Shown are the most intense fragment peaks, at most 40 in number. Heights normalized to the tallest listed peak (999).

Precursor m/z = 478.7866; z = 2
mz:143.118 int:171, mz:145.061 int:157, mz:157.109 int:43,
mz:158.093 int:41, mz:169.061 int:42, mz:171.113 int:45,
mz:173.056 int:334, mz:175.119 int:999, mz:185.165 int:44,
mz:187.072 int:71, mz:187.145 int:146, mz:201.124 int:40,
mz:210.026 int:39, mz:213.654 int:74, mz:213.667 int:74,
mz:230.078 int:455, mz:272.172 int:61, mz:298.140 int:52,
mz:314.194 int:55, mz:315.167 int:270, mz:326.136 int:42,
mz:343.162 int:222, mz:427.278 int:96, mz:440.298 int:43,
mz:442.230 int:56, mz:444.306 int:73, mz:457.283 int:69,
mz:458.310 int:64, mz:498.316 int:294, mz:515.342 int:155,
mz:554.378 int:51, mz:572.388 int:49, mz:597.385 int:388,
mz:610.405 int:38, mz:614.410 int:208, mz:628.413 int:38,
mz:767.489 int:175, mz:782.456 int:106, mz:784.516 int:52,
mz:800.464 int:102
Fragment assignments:
175.119	y1
444.306	y3
515.342	y4
614.410	y5
784.516	y7
173.056	b1
230.078	b2
343.162	b3
442.230	b4
782.456	b7
157.109	y1-H2O
158.093	y1-NH3
314.194	y2-NH3
427.278	y3-NH3
498.316	y4-NH3
597.385	y5-NH3
767.489	y7-NH3
145.061	a1
315.167	a3
143.118	int. GI-CO
171.113	int. GI
440.298	int. VALR
Ranking:
- (+43.01)-EGIVALRR	90%
Elemental formula: C40H73N15O12
Share of listed intensity explained: 80%
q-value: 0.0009
From protein: T-complex protein 1 subunit zeta (CCT6A, P40227)
Position in protein: 308-315
Species: Homo sapiens
Residues whose order the peaks leave open: L6-R7

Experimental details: Species: Homo sapiens. Experimental condition: treatment: no cross-linker; extract: anti-CCT antibody immunoprecipitation. Proteolysis: trypsin. The measurements used Q Exactive HF as the mass spectrometer and HCD for fragmentation.